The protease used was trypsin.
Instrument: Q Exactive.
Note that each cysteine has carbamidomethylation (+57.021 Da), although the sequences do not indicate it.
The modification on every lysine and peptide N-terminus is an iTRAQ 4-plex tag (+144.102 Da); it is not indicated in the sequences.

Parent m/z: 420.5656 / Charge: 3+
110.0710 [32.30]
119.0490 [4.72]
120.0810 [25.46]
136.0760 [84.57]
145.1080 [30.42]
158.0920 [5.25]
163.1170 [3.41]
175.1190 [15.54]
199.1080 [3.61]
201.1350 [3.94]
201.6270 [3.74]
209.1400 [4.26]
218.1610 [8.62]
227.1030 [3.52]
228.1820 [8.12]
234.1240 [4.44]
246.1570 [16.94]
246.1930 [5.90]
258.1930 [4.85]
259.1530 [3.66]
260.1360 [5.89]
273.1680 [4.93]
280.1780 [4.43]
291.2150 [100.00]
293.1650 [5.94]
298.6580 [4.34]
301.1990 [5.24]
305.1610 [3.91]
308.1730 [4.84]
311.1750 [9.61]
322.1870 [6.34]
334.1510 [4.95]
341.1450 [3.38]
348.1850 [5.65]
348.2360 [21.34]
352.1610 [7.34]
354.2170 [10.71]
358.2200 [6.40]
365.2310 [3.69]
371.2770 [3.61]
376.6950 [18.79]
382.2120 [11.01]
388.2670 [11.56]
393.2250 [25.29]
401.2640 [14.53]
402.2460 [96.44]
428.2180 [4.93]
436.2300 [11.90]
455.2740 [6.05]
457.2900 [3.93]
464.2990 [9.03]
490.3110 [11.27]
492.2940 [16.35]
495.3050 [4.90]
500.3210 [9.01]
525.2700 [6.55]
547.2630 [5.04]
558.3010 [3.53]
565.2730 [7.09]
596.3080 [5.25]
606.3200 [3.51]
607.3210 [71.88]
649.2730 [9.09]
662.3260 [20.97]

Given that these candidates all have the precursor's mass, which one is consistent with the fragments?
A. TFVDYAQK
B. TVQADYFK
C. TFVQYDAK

A
Series b and y, matched ions: 6 for A, 2 for B and 4 for C.

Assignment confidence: probable
Fragment ions: 120.0810 (imm. F) | 136.0760 (imm. Y) | 145.1080 (intact tag) | 201.6270 (y2-NH3 2+) | 218.1610 (a1) | 246.1570 (b1) | 291.2150 (y1) | 365.2310 (a2) | 393.2250 (b2) | 401.2640 (y2-H2O) | 402.2460 (y2-NH3) | 464.2990 (a3) | 490.3110 (y3) | 492.2940 (b3) | 607.3210 (b4)